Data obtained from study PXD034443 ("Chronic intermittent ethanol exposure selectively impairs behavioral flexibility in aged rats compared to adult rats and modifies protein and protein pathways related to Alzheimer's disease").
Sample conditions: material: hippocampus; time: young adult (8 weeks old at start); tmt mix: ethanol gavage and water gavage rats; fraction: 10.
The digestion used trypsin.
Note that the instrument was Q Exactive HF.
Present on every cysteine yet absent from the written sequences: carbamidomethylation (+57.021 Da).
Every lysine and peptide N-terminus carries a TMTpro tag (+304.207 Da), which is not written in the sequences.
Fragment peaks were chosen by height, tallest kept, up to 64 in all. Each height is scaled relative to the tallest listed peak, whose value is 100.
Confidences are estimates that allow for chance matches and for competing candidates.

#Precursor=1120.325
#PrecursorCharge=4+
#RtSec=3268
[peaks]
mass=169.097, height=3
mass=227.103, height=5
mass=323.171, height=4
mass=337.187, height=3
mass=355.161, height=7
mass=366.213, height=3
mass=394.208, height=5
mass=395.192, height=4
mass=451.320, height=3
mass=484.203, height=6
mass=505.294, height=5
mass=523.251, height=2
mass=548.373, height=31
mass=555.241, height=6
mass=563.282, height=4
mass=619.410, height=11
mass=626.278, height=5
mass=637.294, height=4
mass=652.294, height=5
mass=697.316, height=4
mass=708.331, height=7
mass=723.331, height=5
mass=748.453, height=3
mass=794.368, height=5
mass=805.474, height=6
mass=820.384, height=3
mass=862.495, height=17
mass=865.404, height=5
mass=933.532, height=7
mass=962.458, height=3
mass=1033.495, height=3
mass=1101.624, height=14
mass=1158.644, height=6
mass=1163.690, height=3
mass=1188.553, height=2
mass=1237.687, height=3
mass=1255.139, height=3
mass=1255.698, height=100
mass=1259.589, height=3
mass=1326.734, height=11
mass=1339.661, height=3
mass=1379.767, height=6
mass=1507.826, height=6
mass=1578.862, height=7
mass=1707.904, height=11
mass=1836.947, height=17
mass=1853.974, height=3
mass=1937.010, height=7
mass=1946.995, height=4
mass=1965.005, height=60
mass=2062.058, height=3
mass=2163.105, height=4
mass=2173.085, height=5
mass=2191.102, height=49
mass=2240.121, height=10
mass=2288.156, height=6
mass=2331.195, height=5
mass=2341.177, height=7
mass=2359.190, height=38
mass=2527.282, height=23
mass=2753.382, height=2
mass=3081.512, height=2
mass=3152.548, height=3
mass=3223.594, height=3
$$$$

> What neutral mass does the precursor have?
First m/z − 1.00728, then × 4: 4477.271 Da.

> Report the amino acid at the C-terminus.
K (lysine).

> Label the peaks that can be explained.
y(1): 451.320
y(2): 548.373
y(3): 619.410
y(4): 748.453
y(5): 805.474
y(6): 862.495
y(7): 933.532
y(9): 1101.624
y(10): 1158.644
y(11): 1255.698
y(12): 1326.734
b(2): 505.294
b(5): 1163.690
b(7): 1379.767
b(9): 1507.826
b(10): 1578.862
b(11): 1707.904
b(12): 1836.947
b(13): 1965.005
b(14): 2062.058
b(15): 2191.102
b(16): 2288.156
b(17): 2359.190
b(19): 2527.282
b(21): 2753.382
b(24): 3081.512
b(25): 3152.548
b(26): 3223.594
y(4)-NH3++: 366.213
y(11)-H2O: 1237.687
b(13)-H2O: 1946.995
b(15)-H2O: 2173.085
b(17)-H2O: 2341.177
b(19)-H2O++: 1255.139
a(13): 1937.010
a(15): 2163.105
a(17): 2331.195
int(PA): 169.097
int(EP): 227.103
int(APGP): 323.171
int(PAPA): 337.187
int(EQP): 355.161
int(PGPAA): 394.208
int(PEPA): 395.192
int(EEQP): 484.203
int(PAPEQ): 523.251
int(PEQEA): 555.241
int(PEPAPA): 563.282
int(PEQEAA): 626.278
int(PAPEQE): 652.294

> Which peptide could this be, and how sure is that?
AEPEKSEGAAEEQPEPAPAPEQEAAAPGPAAGGEAPK
Confidence in the match: 0.99
Runners-up: -

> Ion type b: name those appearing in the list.
b2, b5, b7, b9, b10, b11, b12, b13, b14, b15, b16, b17, b19, b21, b24, b25 and b26.

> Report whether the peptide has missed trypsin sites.
Yes, 1: after K5.